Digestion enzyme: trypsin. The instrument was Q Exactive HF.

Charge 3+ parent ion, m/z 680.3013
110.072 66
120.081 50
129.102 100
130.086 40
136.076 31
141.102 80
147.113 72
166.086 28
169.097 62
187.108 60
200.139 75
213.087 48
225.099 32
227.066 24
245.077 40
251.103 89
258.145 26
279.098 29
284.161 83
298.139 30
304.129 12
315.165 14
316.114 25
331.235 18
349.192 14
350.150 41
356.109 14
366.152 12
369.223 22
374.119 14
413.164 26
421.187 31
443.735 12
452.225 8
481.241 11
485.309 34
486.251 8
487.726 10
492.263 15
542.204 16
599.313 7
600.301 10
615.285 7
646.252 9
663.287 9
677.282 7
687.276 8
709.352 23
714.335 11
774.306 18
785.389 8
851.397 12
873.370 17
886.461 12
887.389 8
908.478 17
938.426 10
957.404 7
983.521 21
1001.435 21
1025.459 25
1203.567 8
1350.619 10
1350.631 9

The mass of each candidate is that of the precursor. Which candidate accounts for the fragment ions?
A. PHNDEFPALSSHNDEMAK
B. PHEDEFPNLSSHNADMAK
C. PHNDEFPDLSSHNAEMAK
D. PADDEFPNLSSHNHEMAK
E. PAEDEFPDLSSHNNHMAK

Choose E, PAEDEFPDLSSHNNHMAK.

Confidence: 99%
Labelled peaks:
110.072 immonium H
120.081 immonium F
129.102 y(1)-H2O
130.086 y(1)-NH3
141.102 a(2)
147.113 y(1)
169.097 b(2)
200.139 y(2)-H2O
298.139 b(3)
316.114 int AED
349.192 y(3)
356.109 int EDE-H2O
366.152 int HNN
374.119 int EDE
413.164 b(4)
486.251 y(4)
542.204 b(5)
600.301 y(5)
663.287 b(12)^2
714.335 y(6)
851.397 y(7)
938.426 y(8)
1025.459 y(9)
1350.619 y(12)